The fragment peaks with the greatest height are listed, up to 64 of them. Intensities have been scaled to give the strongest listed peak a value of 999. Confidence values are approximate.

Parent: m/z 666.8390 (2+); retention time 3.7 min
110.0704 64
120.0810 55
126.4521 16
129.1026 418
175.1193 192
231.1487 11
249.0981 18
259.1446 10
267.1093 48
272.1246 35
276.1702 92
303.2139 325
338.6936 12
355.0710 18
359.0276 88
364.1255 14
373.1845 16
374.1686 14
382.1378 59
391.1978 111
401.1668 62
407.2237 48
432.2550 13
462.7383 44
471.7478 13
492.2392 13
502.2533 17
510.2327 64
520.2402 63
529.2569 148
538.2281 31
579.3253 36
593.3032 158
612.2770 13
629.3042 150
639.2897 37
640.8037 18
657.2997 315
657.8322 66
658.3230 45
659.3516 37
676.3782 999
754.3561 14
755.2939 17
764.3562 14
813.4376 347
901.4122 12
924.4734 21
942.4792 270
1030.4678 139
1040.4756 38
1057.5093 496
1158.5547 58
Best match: FKDEHPFEKR (near certain)
Mods: none
Formula: C61H89N17O17
Intensity explained: 86%
Bond coverage: 9 of 9
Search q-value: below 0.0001
Protein: Autophagy-related protein (SMACR_02305, A0A8S8ZTG1)
Position in protein: 5-14
Measured neutral mass: 1331.663 Da
Residues whose order the peaks leave open: none
Peak annotations: [(175.1193, "y1"), (303.2139, "y2"), (432.2550, "y3"), (579.3253, "y4"), (676.3782, "y5"), (338.6936, "y5 2+"), (813.4376, "y6"), (407.2237, "y6 2+"), (942.4792, "y7"), (471.7478, "y7 2+"), (1057.5093, "y8"), (529.2569, "y8 2+"), (593.3032, "y9 2+"), (276.1702, "b2"), (391.1978, "b3"), (520.2402, "b4"), (657.2997, "b5"), (754.3561, "b6"), (901.4122, "b7"), (1030.4678, "b8"), (1158.5547, "b9"), (659.3516, "y5-NH3"), (924.4734, "y7-H2O"), (462.7383, "y7-H2O 2+"), (1040.4756, "y8-NH3"), (259.1446, "b2-NH3"), (373.1845, "b3-H2O"), (374.1686, "b3-NH3"), (639.2897, "b5-H2O"), (629.3042, "a5"), (657.8322, "precursor-H2O 2+"), (658.3230, "precursor-NH3 2+"), (249.0981, "int(EH-H2O)"), (267.1093, "int(EH)"), (364.1255, "int(DEH-H2O)"), (382.1378, "int(DEH)"), (510.2327, "int(KDEH)"), (110.0704, "imm. H"), (120.0810, "imm. F")]

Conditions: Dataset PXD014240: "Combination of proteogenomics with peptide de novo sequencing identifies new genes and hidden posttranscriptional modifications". The specimen is from Sordaria macrospora. Experimental condition: strain: R19027 (wild type); genotype: wild type; genome: PRJNA391581; material: mycelium; time: 7 days; medium: BMM liquid medium; method: trypsin digestion, pH 8. Proteins were subjected to digestion with trypsin.